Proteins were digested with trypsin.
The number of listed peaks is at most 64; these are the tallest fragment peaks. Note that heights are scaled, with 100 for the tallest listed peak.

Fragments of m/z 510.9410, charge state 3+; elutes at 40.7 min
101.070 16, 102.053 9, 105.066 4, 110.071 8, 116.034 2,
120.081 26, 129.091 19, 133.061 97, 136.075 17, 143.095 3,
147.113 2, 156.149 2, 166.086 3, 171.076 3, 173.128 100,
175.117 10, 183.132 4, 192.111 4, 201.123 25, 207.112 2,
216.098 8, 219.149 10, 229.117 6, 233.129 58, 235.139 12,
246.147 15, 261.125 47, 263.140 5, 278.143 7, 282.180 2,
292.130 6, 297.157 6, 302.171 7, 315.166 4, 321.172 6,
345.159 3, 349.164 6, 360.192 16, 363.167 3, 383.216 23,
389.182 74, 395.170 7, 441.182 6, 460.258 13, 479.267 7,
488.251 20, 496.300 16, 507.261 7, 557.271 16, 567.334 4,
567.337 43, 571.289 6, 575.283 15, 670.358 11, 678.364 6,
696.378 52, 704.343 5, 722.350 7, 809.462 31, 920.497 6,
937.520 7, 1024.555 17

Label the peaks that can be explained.
175.12 → y1 +R
383.22 → y3 +HA
192.11 → y3++
496.30 → y4 +I
567.34 → y5 +A
696.38 → y6 +E
809.46 → y7 +L
937.52 → y8 +Q
1024.56 → y9 +S
261.13 → b2 +PY
360.19 → b3 +V
507.26 → b4 +F
722.35 → b6 +SQ
678.36 → y6-H2O
920.50 → y8-NH3
460.26 → y8-H2O++
704.34 → b6-H2O
233.13 → a2
479.27 → a4
216.10 → internal SQ
263.14 → internal YV
345.16 → internal FSQ-H2O
363.17 → internal FSQ
101.07 → Q immonium
110.07 → H immonium
120.08 → F immonium
136.08 → Y immonium

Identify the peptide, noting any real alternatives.
PYVFSQLEAIHAR (99%)

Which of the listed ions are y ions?
y1, y3, y4, y5, y6, y7, y8 and y9.

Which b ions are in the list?
b2, b3, b4 and b6.

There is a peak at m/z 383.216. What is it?
The peak at m/z 383.216 comes from y3, that is, the last 3 residues (HAR), charge 1+.